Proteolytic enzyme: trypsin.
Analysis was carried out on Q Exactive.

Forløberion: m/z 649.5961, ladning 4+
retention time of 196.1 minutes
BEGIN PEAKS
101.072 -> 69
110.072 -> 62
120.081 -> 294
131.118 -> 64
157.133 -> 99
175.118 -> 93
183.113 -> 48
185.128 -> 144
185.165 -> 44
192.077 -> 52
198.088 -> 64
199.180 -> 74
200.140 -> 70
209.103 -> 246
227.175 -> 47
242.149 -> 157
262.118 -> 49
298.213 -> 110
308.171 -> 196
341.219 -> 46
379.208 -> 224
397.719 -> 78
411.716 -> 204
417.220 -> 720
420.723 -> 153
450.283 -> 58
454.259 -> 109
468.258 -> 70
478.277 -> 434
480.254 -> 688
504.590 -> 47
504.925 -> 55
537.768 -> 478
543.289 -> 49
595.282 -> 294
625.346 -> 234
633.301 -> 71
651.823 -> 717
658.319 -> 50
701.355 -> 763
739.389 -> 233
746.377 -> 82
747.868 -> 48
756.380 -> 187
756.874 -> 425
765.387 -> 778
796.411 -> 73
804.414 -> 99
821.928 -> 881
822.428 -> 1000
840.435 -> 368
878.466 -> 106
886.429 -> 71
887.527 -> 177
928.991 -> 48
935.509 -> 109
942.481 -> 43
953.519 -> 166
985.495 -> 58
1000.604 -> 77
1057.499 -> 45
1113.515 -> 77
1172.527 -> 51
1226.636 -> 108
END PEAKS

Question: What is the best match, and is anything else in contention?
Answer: AHVAVFNTLLQVLDDGRLTDGQGR
Estimated probability: 0.99
Lower-ranked matches: none found

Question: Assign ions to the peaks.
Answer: 101.072: immonium Q; 110.072: immonium H; 120.081: immonium F; 175.118: y1; 199.180: internal LL-CO; 209.103: b2; 227.175: internal LL; 242.149: internal LQ; 262.118: internal FN; 308.171: b3; 341.219: internal LQV; 379.208: b4; 411.716: b8-H2O++; 417.220: y4; 420.723: b8++; 450.283: a5; 468.258: b9-H2O++; 478.277: b5; 480.254: y9++; 537.768: y10++; 595.282: y11++; 625.346: b6; 633.301: y6; 651.823: y12++; 701.355: y13++; 739.389: b7; 746.377: y7; 756.380: y14-H2O++; 756.874: y14-NH3++; 765.387: y14++; 821.928: y15++; 822.428: b8-H2O; 840.435: b8; 878.466: y16++; 928.991: y17++; 935.509: b9-H2O; 942.481: y9-NH3; 953.519: b9; 1057.499: y10-NH3; 1172.527: y11-NH3

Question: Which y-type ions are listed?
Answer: y1, y4, y6, y7, y9, y10, y11, y12, y13, y14, y15, y16 and y17.

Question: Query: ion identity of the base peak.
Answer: The signal at m/z 822.428 corresponds to b8-H2O, namely the first 8 residues (AHVAVFNT), charge 1+ after loss of water.

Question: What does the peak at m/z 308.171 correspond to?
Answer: m/z 308.171 is identified as b3, representing the first 3 residues (AHV), charge 1+.

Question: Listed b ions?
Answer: b2, b3, b4, b5, b6, b7, b8 and b9.